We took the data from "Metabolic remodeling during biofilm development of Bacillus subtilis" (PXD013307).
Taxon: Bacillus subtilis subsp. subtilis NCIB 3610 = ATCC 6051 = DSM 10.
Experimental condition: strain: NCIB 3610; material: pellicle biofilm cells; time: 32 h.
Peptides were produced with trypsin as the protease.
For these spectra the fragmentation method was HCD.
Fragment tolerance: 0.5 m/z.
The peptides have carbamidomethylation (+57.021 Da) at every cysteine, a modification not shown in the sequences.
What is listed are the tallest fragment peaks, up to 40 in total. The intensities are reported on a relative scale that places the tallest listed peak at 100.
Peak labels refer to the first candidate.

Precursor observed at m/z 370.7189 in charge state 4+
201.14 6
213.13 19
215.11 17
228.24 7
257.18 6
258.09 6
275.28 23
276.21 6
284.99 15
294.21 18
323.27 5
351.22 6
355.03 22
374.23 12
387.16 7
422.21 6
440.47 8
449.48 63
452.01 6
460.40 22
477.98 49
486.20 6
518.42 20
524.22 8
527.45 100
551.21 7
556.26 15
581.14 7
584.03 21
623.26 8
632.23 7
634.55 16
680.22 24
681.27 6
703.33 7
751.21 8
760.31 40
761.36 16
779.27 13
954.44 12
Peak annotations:
* 275.28 = y2+ +KK
* 374.23 = y3+ +V
* 632.23 = y5+ +EE
* 703.33 = y6+ +A
* 760.31 = y7+ +G
* 449.48 = y8++ +H
* 954.44 = y9+ +G
* 477.98 = y9++
* 527.45 = y10++ +V
* 584.03 = y11++ +I
* 634.55 = y12++ +T
* 213.13 = b2+ +LV
* 257.18 = y2-H2O+
* 486.20 = y4-NH3+
* 518.42 = y10-H2O++
* 761.36 = y7+ 13C
ID: LVTIVGHGAEEVKK
How sure: 99%
Formula: C66H114N18O20
Calculated mass: 1478.8457 Da
Precursor mass error: +0.6 ppm
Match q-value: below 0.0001
Taxon: Bacillus subtilis